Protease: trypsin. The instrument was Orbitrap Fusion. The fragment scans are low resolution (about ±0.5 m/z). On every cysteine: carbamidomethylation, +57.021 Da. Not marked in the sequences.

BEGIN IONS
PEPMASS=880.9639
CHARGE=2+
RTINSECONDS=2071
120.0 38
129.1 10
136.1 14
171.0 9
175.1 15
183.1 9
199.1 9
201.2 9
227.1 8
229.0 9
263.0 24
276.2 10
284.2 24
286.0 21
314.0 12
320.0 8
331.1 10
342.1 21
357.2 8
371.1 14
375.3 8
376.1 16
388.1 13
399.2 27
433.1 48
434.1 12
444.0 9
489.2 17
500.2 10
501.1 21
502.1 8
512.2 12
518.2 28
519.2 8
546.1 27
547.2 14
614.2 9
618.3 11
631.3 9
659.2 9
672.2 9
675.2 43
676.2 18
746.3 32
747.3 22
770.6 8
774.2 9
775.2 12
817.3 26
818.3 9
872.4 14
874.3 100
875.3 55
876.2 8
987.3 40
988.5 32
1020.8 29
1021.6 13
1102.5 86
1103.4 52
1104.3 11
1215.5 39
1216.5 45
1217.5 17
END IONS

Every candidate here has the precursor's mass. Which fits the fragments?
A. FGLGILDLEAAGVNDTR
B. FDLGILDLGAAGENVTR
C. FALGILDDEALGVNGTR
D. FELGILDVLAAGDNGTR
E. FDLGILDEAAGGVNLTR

B, which is FDLGILDLGAAGENVTR.

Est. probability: 99%
Annotated peaks: y1+ (175.1); b2+ (263.0); y2+ (276.2); y3-H2O+ (357.2); y3+ (375.3); b3+ (376.1); b4+ (433.1); b4+ iso1 (434.1); y4+ (489.2); a5+ (518.2); b5+ (546.1); y5+ (618.3); a6+ (631.3); b6+ (659.2); y6+ (675.2); y6+ iso1 (676.2); y7+ (746.3); b7+ (774.2); y8+ (817.3); y8+ iso1 (818.3); y9+ (874.3); y9+ iso1 (875.3); y10+ (987.3); y10+ iso1 (988.5); y11+ (1102.5); y11+ iso1 (1103.4); y12+ (1215.5)